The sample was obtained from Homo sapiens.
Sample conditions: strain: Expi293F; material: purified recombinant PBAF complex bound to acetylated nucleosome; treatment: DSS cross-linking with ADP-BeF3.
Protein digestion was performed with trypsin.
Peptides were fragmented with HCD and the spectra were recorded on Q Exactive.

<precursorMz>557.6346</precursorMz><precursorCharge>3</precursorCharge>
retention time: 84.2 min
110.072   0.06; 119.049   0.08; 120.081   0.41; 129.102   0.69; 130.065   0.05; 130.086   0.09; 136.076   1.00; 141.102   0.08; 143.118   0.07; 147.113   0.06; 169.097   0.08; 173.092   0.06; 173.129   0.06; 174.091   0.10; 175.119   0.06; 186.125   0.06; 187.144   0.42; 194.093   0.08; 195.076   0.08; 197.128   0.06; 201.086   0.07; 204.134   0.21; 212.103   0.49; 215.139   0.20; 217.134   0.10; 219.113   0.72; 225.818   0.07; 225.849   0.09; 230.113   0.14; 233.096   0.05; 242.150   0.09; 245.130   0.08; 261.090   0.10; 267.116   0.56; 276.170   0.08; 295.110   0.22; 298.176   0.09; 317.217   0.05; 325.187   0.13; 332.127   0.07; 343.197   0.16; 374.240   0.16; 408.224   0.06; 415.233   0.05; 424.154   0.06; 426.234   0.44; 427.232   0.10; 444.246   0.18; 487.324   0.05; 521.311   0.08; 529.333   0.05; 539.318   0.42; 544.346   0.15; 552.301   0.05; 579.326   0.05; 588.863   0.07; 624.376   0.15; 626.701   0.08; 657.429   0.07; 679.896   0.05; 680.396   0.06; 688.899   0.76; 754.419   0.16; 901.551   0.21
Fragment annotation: none
Peptide: not identified